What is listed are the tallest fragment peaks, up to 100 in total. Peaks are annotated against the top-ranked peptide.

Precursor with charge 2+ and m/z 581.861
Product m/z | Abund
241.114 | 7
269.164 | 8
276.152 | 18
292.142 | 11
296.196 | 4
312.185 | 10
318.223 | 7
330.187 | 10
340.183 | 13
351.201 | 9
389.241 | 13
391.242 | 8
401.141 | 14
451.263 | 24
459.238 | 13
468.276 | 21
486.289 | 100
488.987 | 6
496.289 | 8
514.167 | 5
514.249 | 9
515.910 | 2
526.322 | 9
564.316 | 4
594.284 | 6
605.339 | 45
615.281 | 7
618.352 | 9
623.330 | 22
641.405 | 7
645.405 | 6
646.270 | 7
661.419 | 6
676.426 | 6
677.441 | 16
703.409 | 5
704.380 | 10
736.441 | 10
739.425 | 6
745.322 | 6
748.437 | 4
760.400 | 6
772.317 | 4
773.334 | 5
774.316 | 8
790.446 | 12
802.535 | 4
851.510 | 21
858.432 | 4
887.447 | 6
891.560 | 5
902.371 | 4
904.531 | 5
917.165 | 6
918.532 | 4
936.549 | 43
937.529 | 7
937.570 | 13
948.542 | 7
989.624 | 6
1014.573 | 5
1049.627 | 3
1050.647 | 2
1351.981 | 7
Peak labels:
* 276.152 = y2 +EK
* 389.241 = y3 +L
* 486.289 = y4 +P
* 312.185 = y5²⁺ +H
* 736.441 = y6 +L
* 936.549 = y8 +SL
* 1049.627 = y9 +L
* 677.441 = b6
* 468.276 = y4-H2O
* 605.339 = y5-H2O
* 918.532 = y8-H2O
* 296.196 = b3-H2O
Proposed peptide: LLSLLHPLEK
Est. probability: 0.99
Other candidates: none
Mods: none
Calculated monoisotopic mass: 1161.7121 Da
Explained intensity: 41%
Backbone bonds with an ion: 7 of 9
Protein: Dynein regulatory complex protein 1 (Drc1, Q3USS3)
Position in protein: 511-520
Taxon: Mus musculus
Neutral mass: 1161.707 Da

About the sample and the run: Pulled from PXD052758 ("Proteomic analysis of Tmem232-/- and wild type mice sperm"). Sampled organism(s): Mus musculus. Sample conditions: material: sperm from caudal epididymis; time: 8 weeks old; multiplexed genotypes: Tmem232 knockout and wild type. The protease used was trypsin. Data acquired on timsTOF Pro. Processing: isotope clusters collapsed and converted to charge 1; other peaks left as measured.